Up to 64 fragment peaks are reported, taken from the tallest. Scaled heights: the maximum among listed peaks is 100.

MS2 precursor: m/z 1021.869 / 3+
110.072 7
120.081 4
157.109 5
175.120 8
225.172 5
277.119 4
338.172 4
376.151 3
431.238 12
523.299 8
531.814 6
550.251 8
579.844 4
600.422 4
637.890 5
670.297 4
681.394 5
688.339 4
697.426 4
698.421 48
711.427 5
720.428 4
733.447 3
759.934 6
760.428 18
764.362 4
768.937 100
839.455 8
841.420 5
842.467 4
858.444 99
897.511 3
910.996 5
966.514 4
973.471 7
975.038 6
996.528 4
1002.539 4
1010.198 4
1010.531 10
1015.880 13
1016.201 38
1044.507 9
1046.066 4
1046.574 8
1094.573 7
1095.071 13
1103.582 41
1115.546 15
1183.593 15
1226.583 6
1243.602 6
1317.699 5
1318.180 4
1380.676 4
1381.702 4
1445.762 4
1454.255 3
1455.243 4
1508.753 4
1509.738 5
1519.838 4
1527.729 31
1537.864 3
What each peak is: 110.072: imm. H | 120.081: imm. F | 157.109: y1-H2O | 175.120: y1 | 431.238: y3 | 523.299: b9-NH3^2+ | 531.814: b9^2+ | 579.844: b10-NH3^2+ | 637.890: b11^2+ | 681.394: b6-NH3 | 688.339: y5 | 698.421: b6 | 711.427: b12^2+ | 759.934: b13-H2O^2+ | 760.428: b13-NH3^2+ | 764.362: y13^2+ | 768.937: b13^2+ | 841.420: y7-NH3 | 842.467: b14^2+ | 858.444: y7 | 910.996: b15^2+ | 966.514: b16-NH3^2+ | 973.471: y8 | 975.038: b16^2+ | 1016.201: precursor-NH3^3+ | 1044.507: y9 | 1046.066: b18^2+ | 1046.574: b18^2+ iso1 | 1094.573: b19-H2O^2+ | 1095.071: b19-NH3^2+ | 1103.582: b19^2+ | 1115.546: y10 | 1183.593: y20^2+ | 1226.583: y11-NH3 | 1243.602: y11 | 1380.676: y12 | 1454.255: y25^2+ | 1509.738: y13-H2O | 1519.838: b13-NH3 | 1527.729: y13
Potential peptides: {"RLIISDRAHIVFDFHQAADGIQEQQR": 0.99}
Modifications: none
Molecular formula: C134H211N43O40
Matched intensity: 83%
Source protein: Adenylosuccinate synthetase isozyme 2 (ADSS2, P30520)

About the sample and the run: Biological source: Homo sapiens. Protease: trypsin. Peptides were fragmented with HCD.